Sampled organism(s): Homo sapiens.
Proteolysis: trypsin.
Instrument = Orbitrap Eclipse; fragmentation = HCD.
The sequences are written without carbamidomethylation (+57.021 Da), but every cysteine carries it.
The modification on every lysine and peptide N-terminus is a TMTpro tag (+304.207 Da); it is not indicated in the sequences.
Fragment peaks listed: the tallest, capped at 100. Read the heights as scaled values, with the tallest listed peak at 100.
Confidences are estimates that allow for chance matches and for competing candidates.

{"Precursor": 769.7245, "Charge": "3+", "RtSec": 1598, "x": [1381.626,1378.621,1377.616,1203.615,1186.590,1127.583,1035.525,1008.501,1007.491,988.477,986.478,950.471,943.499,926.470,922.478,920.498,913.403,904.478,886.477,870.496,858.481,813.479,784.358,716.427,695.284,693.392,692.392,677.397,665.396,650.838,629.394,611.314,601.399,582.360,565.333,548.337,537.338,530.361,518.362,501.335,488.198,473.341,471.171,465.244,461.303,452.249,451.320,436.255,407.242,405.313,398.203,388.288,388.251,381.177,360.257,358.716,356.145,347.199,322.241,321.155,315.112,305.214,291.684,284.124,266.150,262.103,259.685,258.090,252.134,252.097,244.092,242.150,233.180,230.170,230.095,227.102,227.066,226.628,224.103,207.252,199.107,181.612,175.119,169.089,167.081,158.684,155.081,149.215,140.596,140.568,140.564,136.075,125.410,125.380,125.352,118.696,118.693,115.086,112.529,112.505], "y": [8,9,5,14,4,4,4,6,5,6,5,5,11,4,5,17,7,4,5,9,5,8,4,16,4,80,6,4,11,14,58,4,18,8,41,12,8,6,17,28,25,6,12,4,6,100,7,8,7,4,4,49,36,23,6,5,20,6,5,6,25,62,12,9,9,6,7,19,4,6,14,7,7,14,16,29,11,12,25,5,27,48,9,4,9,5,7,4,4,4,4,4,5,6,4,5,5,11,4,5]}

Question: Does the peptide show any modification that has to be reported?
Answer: Yes: oxidation on M1.

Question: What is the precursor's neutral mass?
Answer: From (m/z − 1.00728) × 3 we get 2306.152 Da.

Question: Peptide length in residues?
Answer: Peptide length = 15 residues.

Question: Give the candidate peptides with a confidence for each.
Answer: {"M(ox)LQPCGPPADKPEEN": "99%"}

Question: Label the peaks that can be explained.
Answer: 244.092 y2-H2O; 252.134 internal GPP; 262.103 y2; 266.150 internal PPA; 284.124 internal PAD; 305.214 tag ion; 315.112 internal PCG; 356.145 internal PEE; 381.177 internal PPAD; 452.249 b1; 471.171 y4-NH3; 488.198 y4; 501.335 b2-CH4SO; 537.338 a2; 565.333 b2; 629.394 b3-CH4SO; 650.838 y9 2+; 665.396 a3; 693.392 b3; 716.427 internal PADK; 813.479 internal PPADK; 886.477 b5-CH4SO; 920.498 y5; 922.478 a5; 943.499 b6-CH4SO; 950.471 b5; 1007.491 b6; 1035.525 y6; 1186.590 y8-NH3; 1203.615 y8

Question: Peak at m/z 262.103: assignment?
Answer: mz=262.103; ion=y2; description=the last 2 residues (EN), charge 1+

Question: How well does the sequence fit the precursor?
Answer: m/z calculated: 769.7250. Resulting error: -0.7 ppm.

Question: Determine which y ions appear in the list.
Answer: y2, y4, y5, y6, y8 and y9.